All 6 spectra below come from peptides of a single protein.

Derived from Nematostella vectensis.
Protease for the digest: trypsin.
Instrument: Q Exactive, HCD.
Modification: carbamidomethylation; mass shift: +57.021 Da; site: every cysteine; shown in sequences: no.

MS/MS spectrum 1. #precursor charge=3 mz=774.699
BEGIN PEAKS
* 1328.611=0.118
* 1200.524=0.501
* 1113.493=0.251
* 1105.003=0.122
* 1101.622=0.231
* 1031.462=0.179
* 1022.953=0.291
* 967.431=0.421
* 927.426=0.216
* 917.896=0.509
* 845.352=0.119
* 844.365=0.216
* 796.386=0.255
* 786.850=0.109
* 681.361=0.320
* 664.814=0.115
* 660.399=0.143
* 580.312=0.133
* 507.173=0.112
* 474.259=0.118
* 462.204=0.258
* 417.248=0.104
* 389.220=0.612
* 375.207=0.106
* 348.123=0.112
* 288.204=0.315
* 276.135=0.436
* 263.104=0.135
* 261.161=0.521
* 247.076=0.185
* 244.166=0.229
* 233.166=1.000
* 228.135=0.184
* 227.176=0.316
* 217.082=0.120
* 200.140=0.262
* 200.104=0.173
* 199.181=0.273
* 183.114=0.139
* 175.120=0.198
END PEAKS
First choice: IFQVFDEDKSGEMDTYELR
Confidence in the match: secure, 99%
Other candidates: none close
What each peak is: 175.120 is y1, 288.204 is y2, 417.248 is y3, 580.312 is y4, 681.361 is y5, 796.386 is y6, 927.426 is y7, 1113.493 is y9, 1200.524 is y10, 1328.611 is y11, 664.814 is y11^2, 786.850 is y13^2, 844.365 is y14^2, 917.896 is y15^2, 967.431 is y16^2, 1031.462 is y17^2, 1105.003 is y18^2, 261.161 is b2, 389.220 is b3, 1022.953 is y17-NH3^2, 233.166 is a2, 200.140 is int QV-CO, 217.082 is int DT, 228.135 is int QV, 247.076 is int MD, 263.104 is int FD, 276.135 is int FQ, 348.123 is int MDT, 375.207 is int FQV, 507.173 is int FDED

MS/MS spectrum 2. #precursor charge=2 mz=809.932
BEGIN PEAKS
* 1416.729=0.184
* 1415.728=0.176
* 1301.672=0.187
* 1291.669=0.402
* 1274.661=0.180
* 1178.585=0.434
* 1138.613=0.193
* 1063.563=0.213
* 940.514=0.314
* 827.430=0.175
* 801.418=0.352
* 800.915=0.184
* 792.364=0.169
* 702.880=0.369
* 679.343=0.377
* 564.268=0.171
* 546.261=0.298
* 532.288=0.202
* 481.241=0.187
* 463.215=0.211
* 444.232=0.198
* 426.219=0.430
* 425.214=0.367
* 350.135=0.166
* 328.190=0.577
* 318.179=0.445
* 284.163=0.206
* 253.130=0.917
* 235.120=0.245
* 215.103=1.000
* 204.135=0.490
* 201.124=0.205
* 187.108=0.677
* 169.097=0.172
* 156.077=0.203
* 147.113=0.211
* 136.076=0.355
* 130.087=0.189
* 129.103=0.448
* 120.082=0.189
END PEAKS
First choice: DVIIDDRLPTYNGK
Confidence in the match: secure, 99%
Other candidates: none close
What each peak is: 147.113 is y1, 204.135 is y2, 318.179 is y3, 481.241 is y4, 679.343 is y6, 1063.563 is y9, 532.288 is y9^2, 1178.585 is y10, 1291.669 is y11, 702.880 is y12^2, 215.103 is b2, 328.190 is b3, 827.430 is b7, 940.514 is b8, 1138.613 is b10, 1301.672 is b11, 1415.728 is b12, 129.103 is y1-H2O, 130.087 is y1-NH3, 187.108 is a2, 801.418 is parent-NH3^2, 136.076 is imm(Y), 1416.729 is b12 M+1

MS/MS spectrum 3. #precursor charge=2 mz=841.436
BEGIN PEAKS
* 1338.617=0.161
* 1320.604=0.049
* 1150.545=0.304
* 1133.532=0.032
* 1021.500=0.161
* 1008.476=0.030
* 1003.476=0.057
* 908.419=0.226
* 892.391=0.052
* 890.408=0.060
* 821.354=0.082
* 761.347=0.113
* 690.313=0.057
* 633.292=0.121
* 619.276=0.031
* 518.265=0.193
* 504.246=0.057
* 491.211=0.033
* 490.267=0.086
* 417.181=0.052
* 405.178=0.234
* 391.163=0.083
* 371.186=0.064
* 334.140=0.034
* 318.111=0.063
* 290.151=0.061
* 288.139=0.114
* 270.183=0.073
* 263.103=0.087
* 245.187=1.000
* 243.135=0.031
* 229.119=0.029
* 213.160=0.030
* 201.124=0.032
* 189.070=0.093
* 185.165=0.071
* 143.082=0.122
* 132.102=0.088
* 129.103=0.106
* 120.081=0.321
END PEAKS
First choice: AAFDIDQFLEMGVIL
Confidence in the match: secure, 99%
Other candidates: none close
What each peak is: 132.102 is y1, 245.187 is y2, 143.082 is b2, 290.151 is b3, 405.178 is b4, 518.265 is b5, 633.292 is b6, 761.347 is b7, 908.419 is b8, 1021.500 is b9, 1150.545 is b10, 1338.617 is b12, 890.408 is b8-H2O, 1320.604 is b12-H2O, 490.267 is a5, 185.165 is int VI-CO, 189.070 is int MG, 201.124 is int DI-CO, 213.160 is int VI, 229.119 is int DI, 243.135 is int LE, 263.103 is int FD, 270.183 is int GVI, 288.139 is int MGV, 318.111 is int EMG, 334.140 is int AFD, 391.163 is int DQF, 417.181 is int EMGV, 504.246 is int IDQF, 120.081 is imm(F)

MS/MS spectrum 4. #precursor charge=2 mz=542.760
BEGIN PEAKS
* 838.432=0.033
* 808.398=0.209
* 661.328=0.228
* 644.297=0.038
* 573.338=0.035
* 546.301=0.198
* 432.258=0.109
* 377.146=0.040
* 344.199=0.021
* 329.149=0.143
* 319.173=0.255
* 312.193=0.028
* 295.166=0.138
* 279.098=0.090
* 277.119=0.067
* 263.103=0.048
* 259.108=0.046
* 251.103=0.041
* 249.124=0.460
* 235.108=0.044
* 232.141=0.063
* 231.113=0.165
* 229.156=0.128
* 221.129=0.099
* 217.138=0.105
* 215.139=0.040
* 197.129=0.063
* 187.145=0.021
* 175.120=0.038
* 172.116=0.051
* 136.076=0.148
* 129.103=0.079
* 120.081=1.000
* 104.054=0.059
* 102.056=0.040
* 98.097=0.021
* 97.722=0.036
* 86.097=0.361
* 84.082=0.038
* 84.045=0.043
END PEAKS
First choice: EFFDNLSGR
Confidence in the match: secure, 99%
Other candidates: none close
What each peak is: 175.120 is y1, 232.141 is y2, 319.173 is y3, 432.258 is y4, 546.301 is y5, 661.328 is y6, 808.398 is y7, 277.119 is b2, 644.297 is y6-NH3, 259.108 is b2-H2O, 102.056 is a1, 249.124 is a2, 235.108 is int FD-CO, 263.103 is int FD, 377.146 is int FDN, 84.045 is imm(E-H2O), 86.097 is imm(L/I), 120.081 is imm(F)

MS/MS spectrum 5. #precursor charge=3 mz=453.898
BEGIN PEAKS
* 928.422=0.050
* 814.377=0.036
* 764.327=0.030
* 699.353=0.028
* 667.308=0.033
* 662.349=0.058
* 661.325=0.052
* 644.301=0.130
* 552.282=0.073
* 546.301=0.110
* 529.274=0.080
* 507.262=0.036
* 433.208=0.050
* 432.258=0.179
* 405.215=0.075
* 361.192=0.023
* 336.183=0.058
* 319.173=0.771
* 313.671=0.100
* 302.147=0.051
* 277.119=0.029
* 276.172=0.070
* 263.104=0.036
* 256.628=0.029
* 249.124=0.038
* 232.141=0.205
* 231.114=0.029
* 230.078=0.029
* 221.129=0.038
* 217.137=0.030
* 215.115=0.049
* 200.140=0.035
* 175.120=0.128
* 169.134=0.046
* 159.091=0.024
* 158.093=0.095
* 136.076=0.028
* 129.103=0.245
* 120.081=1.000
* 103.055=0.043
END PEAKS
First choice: FKEFFDNLSGR
Confidence in the match: probable, 95%
Other candidates: none close
What each peak is: 175.120 is y1, 232.141 is y2, 319.173 is y3, 432.258 is y4, 546.301 is y5, 661.325 is y6, 276.172 is b2, 405.215 is b3, 552.282 is b4, 699.353 is b5, 814.377 is b6, 928.422 is b7, 158.093 is y1-NH3, 215.115 is y2-NH3, 302.147 is y3-NH3, 529.274 is y5-NH3, 644.301 is y6-NH3, 230.078 is int DN, 249.124 is int EF-CO, 263.104 is int FD, 277.119 is int EF, 120.081 is imm(F)

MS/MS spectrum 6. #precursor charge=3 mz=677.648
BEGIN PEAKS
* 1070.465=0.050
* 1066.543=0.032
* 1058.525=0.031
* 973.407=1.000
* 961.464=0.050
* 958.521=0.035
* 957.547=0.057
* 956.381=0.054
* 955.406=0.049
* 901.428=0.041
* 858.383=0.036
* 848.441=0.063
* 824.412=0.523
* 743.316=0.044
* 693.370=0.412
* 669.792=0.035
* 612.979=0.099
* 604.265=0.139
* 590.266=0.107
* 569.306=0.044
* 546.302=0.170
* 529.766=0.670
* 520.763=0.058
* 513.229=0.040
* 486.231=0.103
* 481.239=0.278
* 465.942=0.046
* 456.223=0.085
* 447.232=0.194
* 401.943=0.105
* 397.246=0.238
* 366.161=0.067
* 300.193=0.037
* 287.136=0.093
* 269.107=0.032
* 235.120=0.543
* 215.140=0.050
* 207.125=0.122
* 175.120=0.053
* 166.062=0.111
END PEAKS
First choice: RPSDICEDPHMFVGGASR
Confidence in the match: secure, 99%
Other candidates: none close
What each peak is: 175.120 is y1, 447.232 is y5, 546.302 is y6, 693.370 is y7, 824.412 is y8, 961.464 is y9, 481.239 is y9^2, 1058.525 is y10, 529.766 is y10^2, 456.223 is b4, 569.306 is b5, 858.383 is b7, 973.407 is b8, 1070.465 is b9, 604.265 is b10^2, 743.316 is b12^2, 520.763 is y10-H2O^2, 955.406 is b8-H2O, 956.381 is b8-NH3, 207.125 is int PH-CO, 235.120 is int PH, 269.107 is int HM, 366.161 is int PHM, 513.229 is int PHMF

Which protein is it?
Uncharacterized protein (NEMVEDRAFT_v1g243450, A7S7W7).

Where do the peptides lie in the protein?
RPSDICEDPHMFVGGASR (46-63), DVIIDDRLPTYNGK (123-136), FKEFFDNLSGR (513-523), EFFDNLSGR (515-523), IFQVFDEDKSGEMDTYELR (587-605), AAFDIDQFLEMGVIL (664-678).

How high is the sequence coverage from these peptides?
11%, that is 77 of 678 residues.